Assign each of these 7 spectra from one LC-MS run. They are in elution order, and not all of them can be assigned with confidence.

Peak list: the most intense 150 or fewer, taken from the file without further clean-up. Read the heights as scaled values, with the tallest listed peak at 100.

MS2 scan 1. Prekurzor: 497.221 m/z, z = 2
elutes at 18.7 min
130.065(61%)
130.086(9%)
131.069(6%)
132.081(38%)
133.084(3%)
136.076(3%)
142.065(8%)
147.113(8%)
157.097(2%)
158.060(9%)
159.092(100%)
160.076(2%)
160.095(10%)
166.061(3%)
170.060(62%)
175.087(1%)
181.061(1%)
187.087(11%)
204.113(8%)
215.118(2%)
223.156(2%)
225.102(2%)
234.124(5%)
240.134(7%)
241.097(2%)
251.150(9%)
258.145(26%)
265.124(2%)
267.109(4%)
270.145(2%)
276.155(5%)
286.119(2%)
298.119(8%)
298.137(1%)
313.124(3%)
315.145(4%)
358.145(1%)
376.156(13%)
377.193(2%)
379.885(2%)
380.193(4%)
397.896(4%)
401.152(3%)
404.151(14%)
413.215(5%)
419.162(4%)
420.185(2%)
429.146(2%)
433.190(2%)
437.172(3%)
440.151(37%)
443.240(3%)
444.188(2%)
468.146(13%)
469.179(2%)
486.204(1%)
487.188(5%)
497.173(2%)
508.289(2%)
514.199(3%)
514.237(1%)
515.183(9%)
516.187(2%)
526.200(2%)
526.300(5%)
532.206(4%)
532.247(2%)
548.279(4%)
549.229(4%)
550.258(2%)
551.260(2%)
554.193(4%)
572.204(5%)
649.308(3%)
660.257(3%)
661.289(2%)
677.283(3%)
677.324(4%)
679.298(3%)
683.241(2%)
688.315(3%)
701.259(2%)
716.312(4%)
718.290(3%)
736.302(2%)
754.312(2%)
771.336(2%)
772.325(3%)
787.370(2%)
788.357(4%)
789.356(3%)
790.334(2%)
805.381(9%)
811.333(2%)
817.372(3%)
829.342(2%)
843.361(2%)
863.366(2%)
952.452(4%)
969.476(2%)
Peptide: WQELHEK and an aluminium ion in place of three protons (+23.958 Da), position not fixed by the fragments
Reliability: 0.90
Also possible: none close
Interpreted peaks: 130.086 y1-NH3 | 147.113 y1 | 159.092 W immonium | 160.095 W immonium M+1 | 258.145 y2-H2O | 276.155 y2 | 298.119 b2-NH3 | 315.145 b2 | 380.193 int(LHE) | 404.151 int(E(al)LH) | 413.215 y3 | 440.151 a3 | 468.146 b3 | 508.289 y4-H2O | 526.300 y4 | 532.206 int(QE(al)LH) | 661.289 y5-H2O | 679.298 y5 | 701.259 b5-NH3 | 718.290 b5 | 790.334 y6-NH3

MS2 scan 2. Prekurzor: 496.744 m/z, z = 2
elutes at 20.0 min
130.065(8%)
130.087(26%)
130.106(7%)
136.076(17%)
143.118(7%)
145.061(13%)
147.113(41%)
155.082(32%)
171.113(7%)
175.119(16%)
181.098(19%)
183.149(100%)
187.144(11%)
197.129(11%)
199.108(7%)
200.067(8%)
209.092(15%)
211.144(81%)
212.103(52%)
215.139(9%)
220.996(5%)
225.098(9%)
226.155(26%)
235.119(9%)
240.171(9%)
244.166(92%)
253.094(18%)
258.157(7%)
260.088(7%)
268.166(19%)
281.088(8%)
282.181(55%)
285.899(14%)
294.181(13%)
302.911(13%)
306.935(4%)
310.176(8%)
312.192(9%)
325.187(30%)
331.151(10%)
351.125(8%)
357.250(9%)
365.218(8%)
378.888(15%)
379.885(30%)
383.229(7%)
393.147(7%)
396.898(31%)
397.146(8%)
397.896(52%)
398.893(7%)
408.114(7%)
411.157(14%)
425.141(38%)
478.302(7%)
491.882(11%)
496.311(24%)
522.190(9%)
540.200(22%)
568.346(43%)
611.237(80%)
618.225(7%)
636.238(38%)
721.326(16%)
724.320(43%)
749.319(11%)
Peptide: (cam)-DDHPNLPK
Reliability: 0.45
Also possible: DDH(cam)PNLPK, 0.15
Interpreted peaks under the best match: 130.087 y1-NH3 | 145.061 a1 | 147.113 y1 | 226.155 y2-H2O | 244.166 y2 | 260.088 a2 | 325.187 int(PNL) | 357.250 y3 | 397.146 a3 | 425.141 b3 | 522.190 b4 | 568.346 y5 | 618.225 b5-H2O | 636.238 b5 | 721.326 a6 | 749.319 b6

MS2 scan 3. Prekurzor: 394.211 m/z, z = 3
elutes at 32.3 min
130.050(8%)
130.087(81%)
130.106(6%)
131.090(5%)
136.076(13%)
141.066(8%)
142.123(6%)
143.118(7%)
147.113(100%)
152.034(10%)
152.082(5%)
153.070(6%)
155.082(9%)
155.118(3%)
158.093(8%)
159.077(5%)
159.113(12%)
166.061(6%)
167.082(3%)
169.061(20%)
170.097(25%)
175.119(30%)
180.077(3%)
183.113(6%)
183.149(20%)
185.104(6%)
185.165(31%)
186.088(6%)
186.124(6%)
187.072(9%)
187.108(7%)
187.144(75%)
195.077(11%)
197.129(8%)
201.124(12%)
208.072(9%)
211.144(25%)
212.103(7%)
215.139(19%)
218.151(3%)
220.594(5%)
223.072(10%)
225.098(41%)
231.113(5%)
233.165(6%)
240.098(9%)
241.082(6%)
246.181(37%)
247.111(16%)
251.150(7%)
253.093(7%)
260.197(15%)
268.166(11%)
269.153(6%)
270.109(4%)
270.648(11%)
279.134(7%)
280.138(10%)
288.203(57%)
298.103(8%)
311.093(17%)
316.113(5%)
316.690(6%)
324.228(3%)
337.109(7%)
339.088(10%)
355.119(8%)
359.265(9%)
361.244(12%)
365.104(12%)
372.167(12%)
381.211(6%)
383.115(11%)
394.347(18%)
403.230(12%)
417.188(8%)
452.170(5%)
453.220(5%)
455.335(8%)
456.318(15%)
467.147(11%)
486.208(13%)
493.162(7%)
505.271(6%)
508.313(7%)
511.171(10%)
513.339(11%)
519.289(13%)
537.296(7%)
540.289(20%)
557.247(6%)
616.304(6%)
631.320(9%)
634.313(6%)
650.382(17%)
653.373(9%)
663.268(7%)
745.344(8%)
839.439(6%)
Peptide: TQEQLTPLVK, carrying an aluminium ion in place of three protons (+23.958 Da) at an undetermined site
Reliability: 0.90
Also possible: none close
Interpreted peaks: 130.087 y1-NH3 | 131.090 y1-NH3 M+1 | 147.113 y1 | 212.103 b2-H2O | 246.181 y2 | 355.119 a3 | 359.265 y3 | 365.104 b3-H2O | 383.115 b3 | 456.318 y4 | 493.162 b4-H2O | 511.171 b4 | 540.289 y9++

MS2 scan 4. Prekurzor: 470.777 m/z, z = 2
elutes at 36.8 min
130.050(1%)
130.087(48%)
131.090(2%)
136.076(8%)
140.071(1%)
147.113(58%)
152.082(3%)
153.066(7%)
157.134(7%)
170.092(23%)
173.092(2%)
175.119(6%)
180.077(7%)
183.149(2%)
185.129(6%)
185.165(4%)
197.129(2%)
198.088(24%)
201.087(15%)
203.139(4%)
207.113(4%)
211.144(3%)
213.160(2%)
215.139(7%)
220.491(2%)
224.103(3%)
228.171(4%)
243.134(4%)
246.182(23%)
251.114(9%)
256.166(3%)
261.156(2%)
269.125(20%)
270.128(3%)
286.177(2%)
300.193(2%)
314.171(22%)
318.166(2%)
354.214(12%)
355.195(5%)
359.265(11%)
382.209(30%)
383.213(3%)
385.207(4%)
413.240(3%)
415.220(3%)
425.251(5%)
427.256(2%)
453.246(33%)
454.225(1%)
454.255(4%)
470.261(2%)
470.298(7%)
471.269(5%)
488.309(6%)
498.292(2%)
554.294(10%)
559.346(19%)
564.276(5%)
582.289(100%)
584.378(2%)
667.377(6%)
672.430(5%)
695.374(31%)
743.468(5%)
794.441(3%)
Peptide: QS(-h2o)ALAELVK
Reliability: 0.90
Also possible: none close
Interpreted peaks: 130.087 y1-NH3 | 131.090 y1-NH3 M+1 | 147.113 y1 | 157.134 int(AL-CO) | 170.092 a2 | 173.092 int(AE-CO) | 180.077 b2-H2O | 185.129 int(AL) | 185.165 int(LV-CO) | 198.088 b2 | 201.087 int(AE) | 213.160 int(LV) | 215.139 int(EL-CO) | 228.171 y2-H2O | 243.134 int(EL) | 246.182 y2 | 251.114 b3-H2O | 256.166 int(ALA) | 269.125 b3 | 270.128 b3 M+1 | 314.171 int(LAE) | 354.214 a4 | 359.265 y3 | 382.209 b4 | 383.213 b4 M+1 | 385.207 int(ALAE) | 413.240 int(AELV) | 425.251 a5 | 427.256 int(LAEL) | 453.246 b5 | 470.298 y4-H2O | 488.309 y4 | 554.294 a6 | 559.346 y5 | 564.276 b6-H2O | 582.289 b6 | 667.377 a7 | 672.430 y6 | 695.374 b7 | 743.468 y7 | 794.441 b8

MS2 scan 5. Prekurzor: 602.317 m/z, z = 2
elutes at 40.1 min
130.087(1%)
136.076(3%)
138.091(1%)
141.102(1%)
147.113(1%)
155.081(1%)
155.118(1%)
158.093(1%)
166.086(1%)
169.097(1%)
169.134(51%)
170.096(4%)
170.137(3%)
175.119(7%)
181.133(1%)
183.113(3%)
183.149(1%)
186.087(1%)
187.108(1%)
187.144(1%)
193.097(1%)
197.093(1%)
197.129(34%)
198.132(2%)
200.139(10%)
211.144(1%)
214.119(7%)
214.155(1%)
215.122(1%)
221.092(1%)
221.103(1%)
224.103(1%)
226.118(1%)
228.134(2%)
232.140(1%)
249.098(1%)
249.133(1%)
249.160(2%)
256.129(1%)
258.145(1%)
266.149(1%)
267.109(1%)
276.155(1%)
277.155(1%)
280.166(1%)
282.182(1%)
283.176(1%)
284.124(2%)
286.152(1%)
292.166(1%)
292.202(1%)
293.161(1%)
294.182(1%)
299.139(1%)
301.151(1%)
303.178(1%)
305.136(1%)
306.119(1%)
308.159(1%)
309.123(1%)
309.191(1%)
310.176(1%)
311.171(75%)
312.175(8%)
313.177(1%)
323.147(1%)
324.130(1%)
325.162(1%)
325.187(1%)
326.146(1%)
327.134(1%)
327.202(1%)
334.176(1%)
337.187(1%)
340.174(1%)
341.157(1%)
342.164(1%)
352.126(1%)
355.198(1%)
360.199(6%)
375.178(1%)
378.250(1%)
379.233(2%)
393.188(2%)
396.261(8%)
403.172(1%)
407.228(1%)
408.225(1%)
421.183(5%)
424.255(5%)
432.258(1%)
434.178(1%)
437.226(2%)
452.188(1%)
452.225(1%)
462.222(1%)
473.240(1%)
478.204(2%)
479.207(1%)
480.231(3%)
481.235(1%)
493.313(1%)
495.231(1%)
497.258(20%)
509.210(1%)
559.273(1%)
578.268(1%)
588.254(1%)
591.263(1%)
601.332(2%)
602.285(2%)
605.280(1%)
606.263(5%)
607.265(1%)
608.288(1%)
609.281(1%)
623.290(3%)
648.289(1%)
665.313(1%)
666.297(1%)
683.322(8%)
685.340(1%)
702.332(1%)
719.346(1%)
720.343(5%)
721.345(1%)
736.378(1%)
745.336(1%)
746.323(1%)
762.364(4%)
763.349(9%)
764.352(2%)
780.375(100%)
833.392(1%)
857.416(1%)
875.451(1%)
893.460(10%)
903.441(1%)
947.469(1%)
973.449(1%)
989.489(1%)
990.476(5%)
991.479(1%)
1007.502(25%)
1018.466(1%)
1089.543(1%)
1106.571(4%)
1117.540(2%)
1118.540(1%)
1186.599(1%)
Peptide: PVNLPGEHGQR
Reliability: 0.99
Also possible: none close
Interpreted peaks: 155.081 int(PG) | 158.093 y1-NH3 | 169.134 a2 | 170.137 a2 M+1 | 175.119 y1 | 183.149 int(LP-CO) | 186.087 int(GQ) | 197.129 b2 | 198.132 b2 M+1 | 200.139 int(NL-CO) | 211.144 int(LP) | 214.119 int(VN) | 215.122 int(VN) M+1 | 228.134 int(NL) | 249.098 int(EH-H2O) | 267.109 int(EH) | 283.176 a3 | 284.124 int(PGE) | 286.152 y2-NH3 | 293.161 b3-H2O | 303.178 y2 | 306.119 int(GEH-H2O) | 311.171 b3 | 312.175 b3 M+1 | 313.177 b3 M+2 | 323.147 int(HGQ) | 324.130 int(GEH) | 325.187 int(NLP) | 327.202 int(VNL) | 342.164 y6++ | 360.199 y3 | 396.261 a4 | 407.228 b4-NH3 | 421.183 int(PGEH) | 424.255 b4 | 452.188 int(EHGQ) | 478.204 int(PGEHG) | 479.207 int(PGEHG) M+1 | 480.231 y4-NH3 | 481.235 y4-NH3 M+1 | 497.258 y4 | 606.263 int(PGEHGQ) | 607.265 int(PGEHGQ) M+1 | 608.288 y5-H2O | 609.281 y5-NH3 | 665.313 y6-H2O | 666.297 y6-NH3 | 683.322 y6 | 762.364 y7-H2O | 763.349 y7-NH3 | 764.352 y7-NH3 M+1 | 780.375 y7 | 875.451 y8-H2O | 893.460 y8 | 989.489 y9-H2O | 990.476 y9-NH3 | 991.479 y9-NH3 M+1 | 1007.502 y9 | 1089.543 y10-NH3 | 1106.571 y10

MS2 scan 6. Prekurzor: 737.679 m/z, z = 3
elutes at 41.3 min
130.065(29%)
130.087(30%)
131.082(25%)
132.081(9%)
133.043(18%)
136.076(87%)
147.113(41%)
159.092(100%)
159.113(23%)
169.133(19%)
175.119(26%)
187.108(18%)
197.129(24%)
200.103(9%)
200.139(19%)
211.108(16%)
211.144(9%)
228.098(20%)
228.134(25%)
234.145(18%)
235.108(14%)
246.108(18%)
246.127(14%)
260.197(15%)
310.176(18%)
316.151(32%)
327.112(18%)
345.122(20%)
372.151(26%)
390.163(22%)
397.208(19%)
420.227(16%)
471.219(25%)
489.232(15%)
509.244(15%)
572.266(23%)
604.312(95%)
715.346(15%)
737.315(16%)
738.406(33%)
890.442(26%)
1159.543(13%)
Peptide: (cam)-TSGSVTC(cam)LQSGWSAQPSC(cam)IK
Reliability: 0.35
Also possible: none close
Interpreted peaks: 130.087 y1-NH3 | 131.082 a1 | 133.043 C(cam) immonium | 147.113 y1 | 159.092 W immonium | 159.113 int(SV-CO) | 187.108 int(SV) | 200.103 int(AQ) | 228.098 b2-H2O | 246.108 b2 | 260.197 y2 | 327.112 int(PSC(cam)-H2O) | 345.122 int(PSC(cam)) | 372.151 b4-H2O | 390.163 b4 | 420.227 y3 | 471.219 b5-H2O | 489.232 b5 | 572.266 b6-H2O | 604.312 y5 | 715.346 y6-NH3 | 890.442 y8

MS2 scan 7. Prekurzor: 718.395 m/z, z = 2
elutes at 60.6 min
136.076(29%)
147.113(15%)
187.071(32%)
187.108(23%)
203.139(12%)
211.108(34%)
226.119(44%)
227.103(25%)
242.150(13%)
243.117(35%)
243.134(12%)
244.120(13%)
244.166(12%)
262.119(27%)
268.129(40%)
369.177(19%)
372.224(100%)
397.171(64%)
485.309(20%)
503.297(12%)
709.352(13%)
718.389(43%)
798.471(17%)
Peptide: IN(-nh3)GEIQALELPQK
Reliability: 0.75
Also possible: none close
Interpreted peaks: 147.113 y1 | 187.071 int(GE) | 211.108 b2 | 226.119 int(PQ) | 242.150 int(IQ) | 243.134 int(EI) | 268.129 b3 | 369.177 a4 | 372.224 y3 | 397.171 b4 | 485.309 y4 | 709.352 b7 | 718.389 parent++ | 798.471 y7

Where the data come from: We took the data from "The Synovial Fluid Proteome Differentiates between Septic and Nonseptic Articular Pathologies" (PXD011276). Species of origin: Equus caballus. Sample conditions: material: synovial fluid; health: healthy; collection: post mortem, abattoir; extract: ProteoMiner low-abundance protein enrichment, on-bead tryptic digest. Enzymatic digestion was performed using trypsin. Measurements were performed with Q Exactive as the instrument.